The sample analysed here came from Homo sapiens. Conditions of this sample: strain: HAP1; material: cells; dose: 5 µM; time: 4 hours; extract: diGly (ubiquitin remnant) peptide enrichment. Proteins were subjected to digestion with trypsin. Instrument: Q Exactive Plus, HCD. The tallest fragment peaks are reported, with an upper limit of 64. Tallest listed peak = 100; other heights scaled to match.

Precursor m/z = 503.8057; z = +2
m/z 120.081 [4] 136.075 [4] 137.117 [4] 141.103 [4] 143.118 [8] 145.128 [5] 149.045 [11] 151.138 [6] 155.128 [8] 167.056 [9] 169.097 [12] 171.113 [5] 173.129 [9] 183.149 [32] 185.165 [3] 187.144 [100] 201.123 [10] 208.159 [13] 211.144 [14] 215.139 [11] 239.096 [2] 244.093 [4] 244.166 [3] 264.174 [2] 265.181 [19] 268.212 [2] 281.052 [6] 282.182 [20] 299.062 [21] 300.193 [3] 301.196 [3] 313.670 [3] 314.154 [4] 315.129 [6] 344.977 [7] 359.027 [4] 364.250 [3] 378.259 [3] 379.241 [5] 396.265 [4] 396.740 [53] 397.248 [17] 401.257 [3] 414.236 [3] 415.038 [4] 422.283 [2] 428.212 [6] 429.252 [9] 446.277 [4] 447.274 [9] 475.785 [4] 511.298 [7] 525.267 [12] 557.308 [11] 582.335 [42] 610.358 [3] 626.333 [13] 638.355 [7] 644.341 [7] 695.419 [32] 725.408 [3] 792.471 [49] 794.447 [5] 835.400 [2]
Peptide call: TLPLADQIK(+8.01) [99%]
PTMs: a heavy SILAC label on K9
Formula: C39[13C]6H79N9[15N]2O14
Monoisotopic mass: 1005.5950 Da
Precursor mass error: +1.8 ppm
Matched intensity: 59%
Bond coverage: 6 of 8
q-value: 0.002
From protein: DNA-directed RNA polymerase III subunit RPC5 (POLR3E, Q9NVU0)
Position in protein: 275-283
Organism: Homo sapiens
Observed mass: 1005.597 Da
Residues whose order the peaks leave open: T1-L2, D6-Q7
Assigned peaks:
m/z 120.081 [4] [unknown] 136.075 [4] [unknown] 137.117 [4] [y1-18] 141.103 [4] [unknown] 143.118 [8] [unknown] 145.128 [5] [unknown] 149.045 [11] [unknown] 151.138 [6] [unknown] 155.128 [8] [y1] 167.056 [9] [unknown] 169.097 [12] [unknown] 171.113 [5] [unknown] 173.129 [9] [unknown] 183.149 [32] [int LP-28] 185.165 [3] [unknown] 187.144 [100] [a2] 201.123 [10] [unknown] 208.159 [13] [unknown] 211.144 [14] [int LP] 215.139 [11] [b2] 239.096 [2] [unknown] 244.093 [4] [int DQ] 244.166 [3] [unknown] 264.174 [2] [unknown] 265.181 [19] [unknown] 268.212 [2] [y2] 281.052 [6] [unknown] 282.182 [20] [int PLA] 299.062 [21] [unknown] 300.193 [3] [unknown] 301.196 [3] [unknown] 313.670 [3] [unknown] 314.154 [4] [unknown] 315.129 [6] [int ADQ] 344.977 [7] [unknown] 359.027 [4] [unknown] 364.250 [3] [unknown] 378.259 [3] [y3-18] 379.241 [5] [y3-17] 396.265 [4] [unknown] 396.740 [53] [y7^2+] 397.248 [17] [unknown] 401.257 [3] [unknown] 414.236 [3] [unknown] 415.038 [4] [unknown] 422.283 [2] [unknown] 428.212 [6] [int LADQ] 429.252 [9] [unknown] 446.277 [4] [unknown] 447.274 [9] [unknown] 475.785 [4] [unknown] 511.298 [7] [y4] 525.267 [12] [int PLADQ] 557.308 [11] [unknown] 582.335 [42] [y5] 610.358 [3] [unknown] 626.333 [13] [unknown] 638.355 [7] [int PLADQI] 644.341 [7] [unknown] 695.419 [32] [y6] 725.408 [3] [unknown] 792.471 [49] [y7] 794.447 [5] [unknown] 835.400 [2] [unknown]